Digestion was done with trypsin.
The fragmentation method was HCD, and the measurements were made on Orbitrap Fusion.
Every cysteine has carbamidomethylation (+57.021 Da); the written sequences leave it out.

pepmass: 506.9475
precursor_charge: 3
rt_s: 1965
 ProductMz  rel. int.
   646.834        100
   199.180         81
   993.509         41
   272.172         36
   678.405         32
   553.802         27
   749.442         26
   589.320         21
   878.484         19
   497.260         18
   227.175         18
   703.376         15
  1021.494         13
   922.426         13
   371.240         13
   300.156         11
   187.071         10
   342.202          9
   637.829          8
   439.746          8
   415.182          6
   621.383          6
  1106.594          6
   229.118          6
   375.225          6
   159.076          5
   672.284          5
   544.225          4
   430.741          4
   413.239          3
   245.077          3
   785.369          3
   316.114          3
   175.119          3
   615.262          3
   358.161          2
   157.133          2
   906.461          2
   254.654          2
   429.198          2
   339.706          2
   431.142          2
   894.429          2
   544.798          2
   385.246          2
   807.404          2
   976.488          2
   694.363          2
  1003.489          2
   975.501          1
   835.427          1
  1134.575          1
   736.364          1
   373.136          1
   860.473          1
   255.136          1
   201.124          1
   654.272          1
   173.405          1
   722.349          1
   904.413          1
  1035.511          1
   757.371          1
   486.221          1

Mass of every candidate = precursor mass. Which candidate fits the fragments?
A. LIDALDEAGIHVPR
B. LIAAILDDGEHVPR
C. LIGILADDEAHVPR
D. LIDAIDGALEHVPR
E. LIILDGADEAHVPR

Result: A, LIDALDEAGIHVPR. Matched b and y fragment ions: 21 for A, 8 for B, 7 for C, 16 for D and 8 for E.

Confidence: 99%
Identified fragments: 159.076 int DA-CO, 175.119 y1, 187.071 int DA, 199.180 a2, 201.124 int ID-CO, 227.175 b2, 229.118 int ID, 245.077 int DE, 254.654 y4++, 272.172 y2, 300.156 int IDA, 316.114 int DEA, 339.706 y6++, 342.202 b3, 358.161 int LDE, 371.240 y3, 373.136 int DEAG, 375.225 y7++, 385.246 a4, 413.239 b4, 415.182 int DALD, 429.198 int ALDE, 430.741 y8-H2O++, 439.746 y8++, 497.260 y9++, 544.798 y10-H2O++, 553.802 y10++, 589.320 y11++, 621.383 y5, 637.829 y12-H2O++, 646.834 y12++, 678.405 y6, 703.376 y13++, 749.442 y7, 860.473 y8-H2O, 878.484 y8, 975.501 y9-H2O, 976.488 y9-NH3, 993.509 y9, 1106.594 y10